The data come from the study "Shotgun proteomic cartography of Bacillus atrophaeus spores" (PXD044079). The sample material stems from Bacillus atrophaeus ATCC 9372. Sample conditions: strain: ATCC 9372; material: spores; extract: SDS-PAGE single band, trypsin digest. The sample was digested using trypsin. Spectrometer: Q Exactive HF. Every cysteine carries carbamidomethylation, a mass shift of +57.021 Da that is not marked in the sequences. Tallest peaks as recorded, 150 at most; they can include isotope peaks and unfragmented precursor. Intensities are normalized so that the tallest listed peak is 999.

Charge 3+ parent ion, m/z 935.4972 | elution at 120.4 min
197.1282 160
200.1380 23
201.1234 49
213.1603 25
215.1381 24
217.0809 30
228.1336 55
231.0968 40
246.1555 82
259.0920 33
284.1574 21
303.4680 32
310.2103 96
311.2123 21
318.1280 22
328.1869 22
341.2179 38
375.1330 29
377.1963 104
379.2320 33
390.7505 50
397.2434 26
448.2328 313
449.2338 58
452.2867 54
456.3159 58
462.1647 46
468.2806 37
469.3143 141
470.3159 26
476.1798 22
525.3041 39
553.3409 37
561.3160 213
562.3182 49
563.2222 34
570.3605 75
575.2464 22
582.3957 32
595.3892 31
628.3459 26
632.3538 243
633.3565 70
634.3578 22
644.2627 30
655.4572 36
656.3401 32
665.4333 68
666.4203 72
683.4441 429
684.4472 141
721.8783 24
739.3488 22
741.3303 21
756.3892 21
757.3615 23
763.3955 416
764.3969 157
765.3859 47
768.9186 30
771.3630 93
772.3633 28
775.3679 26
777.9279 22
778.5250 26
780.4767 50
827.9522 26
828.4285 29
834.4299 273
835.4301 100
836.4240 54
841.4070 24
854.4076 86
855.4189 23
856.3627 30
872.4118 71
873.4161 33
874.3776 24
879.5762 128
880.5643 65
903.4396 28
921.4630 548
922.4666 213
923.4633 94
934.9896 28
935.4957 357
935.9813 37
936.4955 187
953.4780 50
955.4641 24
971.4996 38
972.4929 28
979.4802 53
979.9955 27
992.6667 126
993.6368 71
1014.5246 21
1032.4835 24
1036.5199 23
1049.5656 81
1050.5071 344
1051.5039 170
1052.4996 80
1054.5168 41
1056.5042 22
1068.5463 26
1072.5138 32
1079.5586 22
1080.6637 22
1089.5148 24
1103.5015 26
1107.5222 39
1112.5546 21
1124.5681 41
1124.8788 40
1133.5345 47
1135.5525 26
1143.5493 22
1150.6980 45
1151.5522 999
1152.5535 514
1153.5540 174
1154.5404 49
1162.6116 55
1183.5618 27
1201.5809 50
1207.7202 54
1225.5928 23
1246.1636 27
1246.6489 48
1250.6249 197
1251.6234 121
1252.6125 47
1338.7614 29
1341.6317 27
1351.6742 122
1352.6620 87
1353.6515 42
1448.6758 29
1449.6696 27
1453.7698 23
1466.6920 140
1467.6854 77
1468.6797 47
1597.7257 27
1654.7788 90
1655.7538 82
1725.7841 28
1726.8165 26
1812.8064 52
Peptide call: TLKLNIPVISAGMDTVTESAMAIAMAR [very high]
Formula: C120H210N32O38S3
Monoisotopic mass: 2803.4646 Da
Precursor mass error: +1.8 ppm
Matched intensity: 74%
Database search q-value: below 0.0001
Neutral mass: 2803.470 Da
Marked peaks: y2 = 246.1555 | y3 = 377.1963 | y4 = 448.2328 | y5 = 561.3160 | y6 = 632.3538 | y7 = 763.3955 | y8 = 834.4299 | y9 = 921.4630 | y10 = 1050.5071 | y11 = 1151.5522 | y12 = 1250.6249 | y13 = 1351.6742 | y14 = 1466.6920 | y15 = 1597.7257 | y16 = 1654.7788 | y17 = 1725.7841 | y18 = 1812.8064 | b2 = 215.1381 | b4 = 456.3159 | b5 = 570.3605 | b6 = 683.4441 | b7^2 = 390.7505 | b8 = 879.5762 | b12 = 1207.7202 | b13 = 1338.7614 | b15^2 = 777.9279 | y9-H2O = 903.4396 | y10-H2O = 1032.4835 | y11-H2O = 1133.5345 | y14-H2O = 1448.6758 | y17-H2O^2 = 854.4076 | b2-H2O = 197.1282 | b5-NH3 = 553.3409 | b6-H2O = 665.4333 | b6-NH3 = 666.4203 | b15-H2O^2 = 768.9186 | precursor^3 = 935.4957 | internal LN-CO = 200.1380 | internal IS = 201.1234 | internal VI = 213.1603 | internal DT = 217.0809 | internal LN = 228.1336 | internal TE = 231.0968 | internal IPV = 310.2103 | internal TES = 318.1280 | internal LNI = 341.2179 | internal AGMD = 375.1330 | internal PVIS = 397.2434 | internal PVISA = 468.2806 | internal LKLN = 469.3143 | internal PVISAG = 525.3041 | internal IPV isotope = 311.2123 | y4 isotope = 449.2338 | internal LKLN isotope = 470.3159 | y5 isotope = 562.3182 | y6 isotope = 633.3565 | y6 2nd isotope = 634.3578 | b6 isotope = 684.4472 | y7 isotope = 764.3969 | y8 isotope = 835.4301 | y9 isotope = 922.4666 | y9 2nd isotope = 923.4633 | y10 isotope = 1051.5039 | y10 2nd isotope = 1052.4996 | y11 isotope = 1152.5535 | y11 2nd isotope = 1153.5540 | y12 isotope = 1251.6234 | y14-H2O isotope = 1449.6696 | y14 isotope = 1467.6854 | y14 2nd isotope = 1468.6797